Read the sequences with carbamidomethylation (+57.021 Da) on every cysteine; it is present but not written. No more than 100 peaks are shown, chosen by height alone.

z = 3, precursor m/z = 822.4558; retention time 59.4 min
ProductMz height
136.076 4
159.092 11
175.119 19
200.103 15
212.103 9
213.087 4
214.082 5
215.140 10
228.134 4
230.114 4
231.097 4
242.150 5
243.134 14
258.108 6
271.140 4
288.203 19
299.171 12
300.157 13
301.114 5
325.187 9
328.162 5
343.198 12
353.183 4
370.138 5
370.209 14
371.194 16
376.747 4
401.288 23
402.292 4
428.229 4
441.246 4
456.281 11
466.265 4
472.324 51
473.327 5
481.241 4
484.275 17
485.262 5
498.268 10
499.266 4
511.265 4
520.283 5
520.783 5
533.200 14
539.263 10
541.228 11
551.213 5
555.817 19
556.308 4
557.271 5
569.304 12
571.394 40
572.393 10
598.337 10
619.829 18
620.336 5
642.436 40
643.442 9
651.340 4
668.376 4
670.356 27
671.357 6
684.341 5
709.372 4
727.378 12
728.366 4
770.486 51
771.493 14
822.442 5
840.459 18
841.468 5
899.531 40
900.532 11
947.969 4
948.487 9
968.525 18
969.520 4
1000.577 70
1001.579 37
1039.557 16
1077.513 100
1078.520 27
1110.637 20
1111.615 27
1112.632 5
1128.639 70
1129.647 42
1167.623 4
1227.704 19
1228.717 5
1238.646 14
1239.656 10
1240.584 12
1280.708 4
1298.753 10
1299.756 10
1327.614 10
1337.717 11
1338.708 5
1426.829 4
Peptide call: LEGALWGLQAQAVQTEQAVALLR
Est. probability: 0.99
Molecular formula: C110H181N31O33
Calculated mass: 2464.3438 Da
Mass error: +0.7 ppm
Share of listed intensity explained: 74%
Backbone bonds with an ion: 21 of 22
Source protein: Scavenger receptor class A member 5 (SCARA5, Q6ZMJ2)
Location: 149-171
Species: Homo sapiens
Measured neutral mass: 2464.346 Da
Peaks accounted for: 159.092 immonium W | 175.119 y1 | 200.103 QA internal | 212.103 QT-H2O internal | 213.087 TE-H2O internal | 215.140 a2 | 228.134 VQ internal | 230.114 QT internal | 231.097 TE internal | 242.150 LQ internal | 243.134 b2 | 258.108 EQ internal | 271.140 AQA internal | 288.203 y2 | 299.171 GLQ internal | 300.157 b3 | 328.162 QAQ internal | 343.198 a4 | 353.183 b4-H2O | 370.209 GLQA internal | 371.194 b4 | 401.288 y3 | 402.292 y3 isotope | 428.229 GALW internal | 441.246 LQAQ internal | 456.281 a5 | 466.265 b5-H2O | 472.324 y4 | 473.327 y4 isotope | 484.275 b5 | 555.817 y10-H2O++ | 556.308 y10-NH3++ | 571.394 y5 | 572.393 y5 isotope | 642.436 y6 | 643.442 y6 isotope | 670.356 b6 | 671.357 b6 isotope | 709.372 b7-H2O | 727.378 b7 | 770.486 y7 | 771.493 y7 isotope | 840.459 b8 | 841.468 b8 isotope | 899.531 y8 | 900.532 y8 isotope | 968.525 b9 | 969.520 b9 isotope | 1000.577 y9 | 1001.579 y9 isotope | 1039.557 b10 | 1110.637 y10-H2O | 1111.615 y10-NH3 | 1128.639 y10 | 1129.647 y10 isotope | 1167.623 b11 | 1227.704 y11 | 1228.717 y11 isotope | 1238.646 b12 | 1239.656 b12 isotope | 1298.753 y12 | 1299.756 y12 isotope | 1337.717 b13 | 1338.708 b13 isotope | 1426.829 y13

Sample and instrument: Sample from Homo sapiens. Protease: trypsin. Which fragmentation method? HCD.